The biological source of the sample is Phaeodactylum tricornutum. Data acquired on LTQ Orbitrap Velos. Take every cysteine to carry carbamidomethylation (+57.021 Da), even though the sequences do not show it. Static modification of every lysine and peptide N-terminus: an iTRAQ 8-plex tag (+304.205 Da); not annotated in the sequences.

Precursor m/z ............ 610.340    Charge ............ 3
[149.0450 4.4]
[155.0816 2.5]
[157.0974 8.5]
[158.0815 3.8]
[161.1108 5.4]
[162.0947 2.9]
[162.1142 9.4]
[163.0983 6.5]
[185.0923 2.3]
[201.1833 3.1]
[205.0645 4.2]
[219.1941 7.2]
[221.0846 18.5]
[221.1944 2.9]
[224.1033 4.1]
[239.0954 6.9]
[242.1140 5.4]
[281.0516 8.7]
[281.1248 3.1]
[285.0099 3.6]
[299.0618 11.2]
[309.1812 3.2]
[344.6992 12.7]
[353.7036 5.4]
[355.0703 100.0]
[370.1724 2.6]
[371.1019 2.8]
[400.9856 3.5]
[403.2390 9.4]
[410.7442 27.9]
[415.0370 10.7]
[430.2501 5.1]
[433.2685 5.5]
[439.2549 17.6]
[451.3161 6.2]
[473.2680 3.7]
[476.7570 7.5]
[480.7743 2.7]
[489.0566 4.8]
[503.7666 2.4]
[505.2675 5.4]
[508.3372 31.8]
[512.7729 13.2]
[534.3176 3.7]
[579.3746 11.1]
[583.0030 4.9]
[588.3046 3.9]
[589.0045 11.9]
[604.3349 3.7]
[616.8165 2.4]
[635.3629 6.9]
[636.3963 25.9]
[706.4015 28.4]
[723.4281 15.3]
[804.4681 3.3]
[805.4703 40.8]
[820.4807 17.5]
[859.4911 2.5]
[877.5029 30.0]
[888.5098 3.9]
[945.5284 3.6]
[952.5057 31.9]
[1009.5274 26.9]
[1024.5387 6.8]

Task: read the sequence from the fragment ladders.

Given a precursor m/z of 610.340 and a charge of 3+, the neutral mass equals 1827.998 Da.

Take water plus a proton (19.018) as the start and read the y series from the C-terminus:
y1 451.3161: +432.2983 = K(+304.21)
y2 508.3372: +57.0211 = G
y3 579.3746: +71.0374 = A
y4 636.3963: +57.0217 = G
y5 723.4281: +87.0318 = S
y6 820.4807: +97.0526 = P
y7 877.5029: +57.0222 = G
y8 1024.5387: +147.0358 = M(+15.99)
MH+ - last y ion: 804.47 = a gap, not read here

b series | from N-terminus | start H+ (1.007):
b1 433.2685: +432.2612 = Q with the terminal +304.21
b2 534.3176: +101.0491 = T
b3 635.3629: +101.0453 = T
b4 706.4015: +71.0386 = A
b5 805.4703: +99.0688 = V
b6 952.5057: +147.0354 = M(+15.99)
b7 1009.5274: +57.0217 = G

For the matched peptide, QTTAVM[+15.9949]GPSGAGK, the calculated mass is 1827.997 Da.

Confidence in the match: 0.99
What each peak is: 155.0816 internal-GP, 157.0974 internal-PS-CO, 185.0923 internal-PS, 205.0645 internal-M[+15.9949]G, 224.1033 internal-GPS-H2O, 242.1140 internal-GPS, 353.7036 y5-NH3^2, 370.1724 internal-PSGAG, 410.7442 y6^2, 430.2501 y7-H2O^2, 433.2685 b1, 439.2549 y7^2, 451.3161 y1, 480.7743 y8-CH4SO^2, 503.7666 y8-H2O^2, 508.3372 y2, 512.7729 y8^2, 534.3176 b2, 579.3746 y3, 589.0045 prec-CH4SO^3, 604.3349 prec-H2O^3, 635.3629 b3, 636.3963 y4, 706.4015 b4, 723.4281 y5, 805.4703 b5, 820.4807 y6, 859.4911 y7-H2O, 877.5029 y7, 888.5098 b6-CH4SO, 945.5284 b7-CH4SO, 952.5057 b6, 1009.5274 b7, 1024.5387 y8